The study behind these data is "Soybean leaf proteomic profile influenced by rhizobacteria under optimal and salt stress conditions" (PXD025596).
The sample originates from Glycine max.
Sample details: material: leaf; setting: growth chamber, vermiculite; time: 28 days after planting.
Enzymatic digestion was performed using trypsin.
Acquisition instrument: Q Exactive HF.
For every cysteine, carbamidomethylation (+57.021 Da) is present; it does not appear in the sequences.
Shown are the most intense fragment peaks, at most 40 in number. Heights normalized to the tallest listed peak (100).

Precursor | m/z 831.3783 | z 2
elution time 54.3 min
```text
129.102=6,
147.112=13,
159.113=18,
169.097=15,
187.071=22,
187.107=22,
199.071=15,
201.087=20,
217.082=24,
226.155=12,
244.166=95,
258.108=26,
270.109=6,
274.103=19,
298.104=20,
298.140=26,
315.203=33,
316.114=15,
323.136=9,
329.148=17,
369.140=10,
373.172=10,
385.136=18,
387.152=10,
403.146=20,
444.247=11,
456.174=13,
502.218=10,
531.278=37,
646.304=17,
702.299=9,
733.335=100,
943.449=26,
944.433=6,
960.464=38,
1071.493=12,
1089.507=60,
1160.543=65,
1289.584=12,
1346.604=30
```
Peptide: VSEGEAEQVSDSEAPK
Match probability: 0.99
PTMs: none
Precursor mass error: -0.4 ppm
Intensity explained: 91%
Bond coverage: 13 of 15
Protein match: Uncharacterized protein (LOC100500328, C6T1E2)
Protein's organism: Glycine max
Observed mass: 1660.742 Da
Order taken from the database: V1-S2, Q8-V9
Fragment matches:
mz,ion
129.102,y(1)-H2O
147.112,y(1)
159.113,a(2)
169.097,b(2)-H2O
187.071,int(EG)
187.107,b(2)
199.071,int(SE-H2O)
201.087,int(EA)
217.082,int(SE)
226.155,y(2)-H2O
244.166,y(2)
258.108,int(EQ)
274.103,int(SEG)
298.104,int(EGE-H2O)
298.140,b(3)-H2O
315.203,y(3)
316.114,int(EGE)
329.148,int(AEQ)
373.172,b(4)
387.152,int(EGEA)
403.146,int(SEGE)
444.247,y(4)
502.218,b(5)
531.278,y(5)
646.304,y(6)
702.299,b(7)
733.335,y(7)
960.464,y(9)
1071.493,y(10)-H2O
1089.507,y(10)
1160.543,y(11)
1289.584,y(12)
1346.604,y(13)